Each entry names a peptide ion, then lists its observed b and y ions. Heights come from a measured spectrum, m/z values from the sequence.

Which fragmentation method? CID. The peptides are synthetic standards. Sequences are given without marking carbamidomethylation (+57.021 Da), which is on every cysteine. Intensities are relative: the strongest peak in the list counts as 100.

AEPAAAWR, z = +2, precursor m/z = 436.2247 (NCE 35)
671.362 <26%> "y6"
503.272 <2%> "y4"
336.185 <100%> "y6(2+)"
201.087 <10%> "b2"

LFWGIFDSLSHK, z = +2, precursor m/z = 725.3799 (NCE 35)
1303.647 <4%> "b11"
1189.600 <25%> "y10"
1079.556 <2%> "b9"
1003.521 <39%> "y9"
966.472 <5%> "b8"
946.499 <16%> "y8"
879.440 <6%> "b7"
833.415 <65%> "y7"
764.413 <5%> "b6"
686.347 <39%> "y6"
668.838 <21%> "y11(2+)"
652.327 <5%> "b11(2+)"
617.345 <18%> "b5"
595.304 <100%> "y10(2+)"
571.320 <16%> "y5"
504.261 <24%> "b4"
502.264 <1%> "y9(2+)"
484.288 <4%> "y4"
473.753 <4%> "y8(2+)"
447.239 <5%> "b3"
417.211 <1%> "y7(2+)"
371.204 <6%> "y3"
284.172 <2%> "y2"
261.160 <6%> "b2"

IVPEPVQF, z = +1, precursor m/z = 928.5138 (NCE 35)
763.435 <5%> "b7"
716.361 <100%> "y6"
635.376 <2%> "b6"
490.266 <21%> "y4"

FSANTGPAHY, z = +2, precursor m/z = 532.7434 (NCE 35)
917.411 <18%> "y9"
883.406 <6%> "b9"
830.379 <83%> "y8"
759.342 <48%> "y7"
746.347 <2%> "b8"
645.299 <55%> "y6"
578.257 <8%> "b6"
544.251 <100%> "y5"
521.235 <21%> "b5"
487.230 <54%> "y4"
459.209 <8%> "y9(2+)"
442.206 <17%> "b9(2+)"
420.188 <22%> "b4"
415.693 <7%> "y8(2+)"
390.177 <3%> "y3"
380.175 <1%> "y7(2+)"
319.140 <14%> "y2"
306.145 <4%> "b3"
235.108 <41%> "b2"
182.081 <3%> "y1"

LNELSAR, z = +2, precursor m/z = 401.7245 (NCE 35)
689.358 <15%> "y6"
575.315 <100%> "y5"
557.293 <4%> "b5"
470.261 <11%> "b4"
446.272 <47%> "y4"
357.177 <31%> "b3"
345.182 <3%> "y6(2+)"
333.188 <63%> "y3"
288.161 <3%> "y5(2+)"
246.156 <7%> "y2"
228.134 <44%> "b2"
175.119 <4%> "y1"

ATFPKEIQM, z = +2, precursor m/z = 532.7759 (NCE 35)
915.493 <85%> "b8"
892.460 <22%> "y7"
787.435 <32%> "b7"
745.391 <83%> "y6"
674.351 <5%> "b6"
648.339 <2%> "y5"
497.257 <3%> "y8(2+)"
458.250 <72%> "b8(2+)"
446.733 <100%> "y7(2+)"
417.213 <2%> "b4"
394.221 <2%> "b7(2+)"
391.201 <4%> "y3"
373.199 <4%> "y6(2+)"
320.160 <6%> "b3"
278.117 <10%> "y2"
173.092 <5%> "b2"
150.058 <1%> "y1"

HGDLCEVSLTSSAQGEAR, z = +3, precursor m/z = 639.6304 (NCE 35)
1112.504 <7%> "b10"
1106.544 <3%> "y11"
1019.512 <4%> "y10"
1011.456 <13%> "b9"
906.428 <21%> "y9"
898.372 <14%> "b8"
890.413 <3%> "y17(2+)"
871.886 <13%> "b17(2+)"
836.368 <41%> "b16(2+)"
811.340 <18%> "b7"
805.380 <35%> "y8"
771.846 <17%> "b15(2+)"
743.336 <75%> "b14(2+)"
718.348 <31%> "y7"
712.272 <8%> "b6"
679.306 <15%> "b13(2+)"
631.316 <100%> "y6"
603.310 <15%> "y12(2+)"
600.272 <8%> "b11(2+)"
583.229 <11%> "b5"
560.279 <39%> "y5"
556.756 <87%> "b10(2+)"
553.775 <4%> "y11(2+)"
510.259 <11%> "y10(2+)"
506.232 <13%> "b9(2+)"
453.717 <4%> "y9(2+)"
449.690 <6%> "b8(2+)"
432.220 <51%> "y4"
423.199 <4%> "b4"
406.174 <4%> "b7(2+)"
403.194 <4%> "y8(2+)"
375.199 <8%> "y3"
359.678 <15%> "y7(2+)"
356.640 <1%> "b6(2+)"
246.156 <32%> "y2"

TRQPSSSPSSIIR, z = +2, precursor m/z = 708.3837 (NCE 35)
1241.648 <28%> "b12"
1158.611 <35%> "y11"
1128.564 <19%> "b11"
1030.553 <100%> "y10"
1015.480 <9%> "b10"
933.500 <9%> "y9"
928.448 <4%> "b9"
846.468 <12%> "y8"
759.436 <13%> "y7"
744.363 <12%> "b7"
672.404 <31%> "y6"
657.331 <9%> "b6"
621.328 <2%> "b12(2+)"
579.809 <2%> "y11(2+)"
575.351 <3%> "y5"
570.299 <3%> "b5"
564.786 <1%> "b11(2+)"
515.780 <4%> "y10(2+)"
508.244 <5%> "b10(2+)"
488.319 <4%> "y4"
421.212 <1%> "b8(2+)"
401.287 <4%> "y3"
386.215 <13%> "b3"
288.203 <2%> "y2"
258.156 <18%> "b2"

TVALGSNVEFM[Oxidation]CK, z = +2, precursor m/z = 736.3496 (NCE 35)
1325.586 <3%> "b12"
1271.576 <19%> "y11"
1200.539 <16%> "y10"
1165.556 <7%> "b11"
1087.455 <75%> "y9"
1030.433 <24%> "y8"
1018.520 <13%> "b10"
943.401 <18%> "y7"
871.452 <19%> "b9"
829.358 <15%> "y6"
742.409 <3%> "b8"
730.290 <16%> "y5"
685.826 <1%> "y12(2+)"
643.341 <7%> "b7"
636.292 <100%> "y11(2+)"
601.247 <73%> "y4"
544.231 <3%> "y9(2+)"
529.298 <3%> "b6"
515.720 <1%> "y8(2+)"
454.179 <26%> "y3"
442.266 <3%> "b5"
385.245 <9%> "b4"
307.143 <8%> "y2"
272.160 <16%> "b3"

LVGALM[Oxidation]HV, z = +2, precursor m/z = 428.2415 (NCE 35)
742.392 <2%> "y7"
738.397 <1%> "b7"
643.323 <100%> "y6"
586.302 <2%> "y5"
515.265 <9%> "y4"
454.302 <3%> "b5"
402.181 <5%> "y3"
371.699 <5%> "y7(2+)"
369.702 <4%> "b7(2+)"
341.218 <5%> "b4"
322.165 <5%> "y6(2+)"
270.181 <2%> "b3"
255.145 <2%> "y2"
213.160 <29%> "b2"

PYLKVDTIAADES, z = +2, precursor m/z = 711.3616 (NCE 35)
1187.631 <28%> "b11"
1161.600 <17%> "y11"
1072.604 <47%> "b10"
1048.516 <11%> "y10"
1001.567 <50%> "b9"
930.529 <97%> "b8"
920.421 <6%> "y9"
821.352 <6%> "y8"
817.445 <11%> "b7"
716.398 <8%> "b6"
662.835 <6%> "y12(2+)"
658.840 <94%> "b12(2+)"
605.278 <11%> "y6"
601.371 <28%> "b5"
594.319 <100%> "b11(2+)"
536.805 <14%> "b10(2+)"
502.302 <19%> "b4"
501.287 <11%> "b9(2+)"
492.194 <33%> "y5"
465.768 <3%> "b8(2+)"
421.157 <8%> "y4"
374.207 <11%> "b3"
358.703 <6%> "b6(2+)"
350.119 <22%> "y3"
261.123 <11%> "b2"
235.092 <3%> "y2"